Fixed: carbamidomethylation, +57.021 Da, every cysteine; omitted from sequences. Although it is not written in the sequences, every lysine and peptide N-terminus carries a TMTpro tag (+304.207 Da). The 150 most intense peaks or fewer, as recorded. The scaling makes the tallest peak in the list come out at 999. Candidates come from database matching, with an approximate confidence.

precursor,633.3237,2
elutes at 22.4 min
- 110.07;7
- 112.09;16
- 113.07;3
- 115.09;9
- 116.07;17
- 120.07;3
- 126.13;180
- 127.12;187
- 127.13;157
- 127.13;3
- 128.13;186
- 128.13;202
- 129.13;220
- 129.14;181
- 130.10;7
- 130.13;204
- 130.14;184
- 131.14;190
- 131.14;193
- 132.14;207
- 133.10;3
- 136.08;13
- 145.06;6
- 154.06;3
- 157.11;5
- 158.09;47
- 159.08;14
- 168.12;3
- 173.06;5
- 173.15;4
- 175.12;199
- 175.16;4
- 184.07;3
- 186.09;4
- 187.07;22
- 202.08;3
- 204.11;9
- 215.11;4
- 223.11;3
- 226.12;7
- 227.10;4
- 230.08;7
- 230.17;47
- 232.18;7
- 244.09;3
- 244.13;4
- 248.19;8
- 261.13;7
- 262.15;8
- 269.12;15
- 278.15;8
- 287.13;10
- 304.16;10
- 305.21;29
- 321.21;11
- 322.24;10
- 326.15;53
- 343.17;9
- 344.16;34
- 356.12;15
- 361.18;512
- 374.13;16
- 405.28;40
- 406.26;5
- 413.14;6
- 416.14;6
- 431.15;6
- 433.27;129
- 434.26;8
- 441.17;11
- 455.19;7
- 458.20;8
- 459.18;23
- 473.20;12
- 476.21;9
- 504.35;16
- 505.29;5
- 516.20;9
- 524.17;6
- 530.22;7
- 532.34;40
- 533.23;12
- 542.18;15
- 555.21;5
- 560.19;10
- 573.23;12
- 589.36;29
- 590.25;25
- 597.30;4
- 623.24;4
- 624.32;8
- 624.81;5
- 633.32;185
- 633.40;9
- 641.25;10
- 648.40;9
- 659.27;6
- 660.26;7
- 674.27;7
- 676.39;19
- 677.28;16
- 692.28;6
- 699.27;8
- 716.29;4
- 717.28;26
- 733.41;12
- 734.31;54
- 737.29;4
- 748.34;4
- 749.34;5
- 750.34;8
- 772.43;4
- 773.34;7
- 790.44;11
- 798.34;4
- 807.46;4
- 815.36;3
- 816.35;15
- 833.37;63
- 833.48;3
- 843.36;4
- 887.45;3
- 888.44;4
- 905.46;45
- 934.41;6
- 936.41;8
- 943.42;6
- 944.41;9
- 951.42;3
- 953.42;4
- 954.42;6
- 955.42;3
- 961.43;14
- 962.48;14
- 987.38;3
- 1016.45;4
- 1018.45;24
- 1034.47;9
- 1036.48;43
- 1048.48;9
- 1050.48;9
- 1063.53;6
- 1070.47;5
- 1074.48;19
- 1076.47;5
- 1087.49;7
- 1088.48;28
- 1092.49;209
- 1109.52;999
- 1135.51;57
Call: QVGSGGDGER (almost certain)
Mods: only the fixed ones; Elemental formula: C44[13C]7H85N15[15N]2O20; Intensity explained: 67%; Cleavages seen: 9 of 9; Source protein: Acyl-CoA-binding domain-containing protein 5 (Acbd5, Q5XG73); Residues whose order the peaks leave open: none
Marked peaks:
112.09 → R-NH3 immonium
126.13 → tag reporter
127.12 → tag reporter
127.13 → tag reporter
127.13 → tag reporter
128.13 → tag reporter
128.13 → tag reporter
129.13 → tag reporter
129.14 → tag reporter
130.13 → tag reporter
130.14 → tag reporter
131.14 → tag reporter
131.14 → tag reporter
132.14 → tag reporter
145.06 → int. GS
157.11 → y1-H2O
158.09 → y1-NH3
159.08 → int. GE-CO
173.06 → int. GD
175.12 → y1
184.07 → int. GSG-H2O
187.07 → int. GE
202.08 → int. GSG
226.12 → int. VGS-H2O
230.08 → int. GGD
244.13 → int. VGS
287.13 → y2-NH3
304.16 → y2
305.21 → intact tag
343.17 → y3-H2O
344.16 → y3-NH3
361.18 → y3
405.28 → a1
433.27 → b1
458.20 → y4-H2O
459.18 → y4-NH3
476.21 → y4
504.35 → a2
516.20 → y5-NH3
532.34 → b2
533.23 → y5
573.23 → y6-NH3
589.36 → b3
590.25 → y6
624.32 → precursor-H2O++
624.81 → precursor-NH3++
633.32 → precursor++
648.40 → a4
660.26 → y7-NH3
676.39 → b4
677.28 → y7
716.29 → y8-H2O
717.28 → y8-NH3
733.41 → b5
734.31 → y8
772.43 → b6-H2O
790.44 → b6
815.36 → y9-H2O
816.35 → y9-NH3
833.37 → y9
887.45 → b7-H2O
888.44 → b7-NH3
905.46 → b7
962.48 → b8

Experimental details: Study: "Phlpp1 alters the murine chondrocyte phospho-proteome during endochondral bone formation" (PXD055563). The origin of the sample is Mus musculus. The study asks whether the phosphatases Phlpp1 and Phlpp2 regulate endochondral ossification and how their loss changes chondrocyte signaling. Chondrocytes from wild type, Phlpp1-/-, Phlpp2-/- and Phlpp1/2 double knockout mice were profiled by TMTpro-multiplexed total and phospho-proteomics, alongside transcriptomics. Recorded for this sample: material: chondrocytes; extract: total protein (unenriched); fraction: 12. The sample was digested using trypsin. Which instrument? Orbitrap Fusion Lumos.